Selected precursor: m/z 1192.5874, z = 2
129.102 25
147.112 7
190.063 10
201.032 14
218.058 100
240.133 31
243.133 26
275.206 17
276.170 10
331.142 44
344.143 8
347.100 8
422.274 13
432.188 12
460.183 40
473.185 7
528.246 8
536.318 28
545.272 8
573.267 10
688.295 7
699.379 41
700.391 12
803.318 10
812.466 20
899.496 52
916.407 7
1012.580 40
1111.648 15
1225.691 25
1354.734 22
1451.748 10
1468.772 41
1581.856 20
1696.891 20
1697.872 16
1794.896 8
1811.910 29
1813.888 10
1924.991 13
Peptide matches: {"GC[Carbamidomethyl]IELDDLNENVLSLYNFKK": "very likely"}
Mods: carbamidomethylation on C2
Formula: C105H166N26O35S
Theoretical neutral mass: 2383.1730 Da
Mass error: -5.3 ppm
Matched intensity: 88%
From protein: Laminin subunit alpha-3 (LAMA3, Q16787)
Taxon: Homo sapiens
Interpreted peaks: y1 at 147.11, y2 at 275.21, y3 at 422.27, y4 at 536.32, y5 at 699.38, y6 at 812.47, y7 at 899.50, y8 at 1012.58, y9 at 1111.65, y10 at 1225.69, y11 at 1354.73, y12 at 1468.77, y13 at 1581.86, y14 at 1696.89, y15 at 1811.91, y16 at 1924.99, b2 at 218.06, b3 at 331.14, b4 at 460.18, b5 at 573.27, b6 at 688.30, b7 at 803.32, b8 at 916.41, y1-H2O at 129.10, y12-NH3 at 1451.75, y15-NH3 at 1794.90, a2 at 190.06, a4 at 432.19, a5 at 545.27, internal IE at 243.13, internal FK at 276.17, internal LDD at 344.14, internal ELDD at 473.19

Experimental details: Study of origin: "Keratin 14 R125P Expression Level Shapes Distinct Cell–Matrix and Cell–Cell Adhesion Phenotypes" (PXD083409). Species sampled: Homo sapiens. Digested with trypsin. Instrument for these spectra: Q Exactive HF.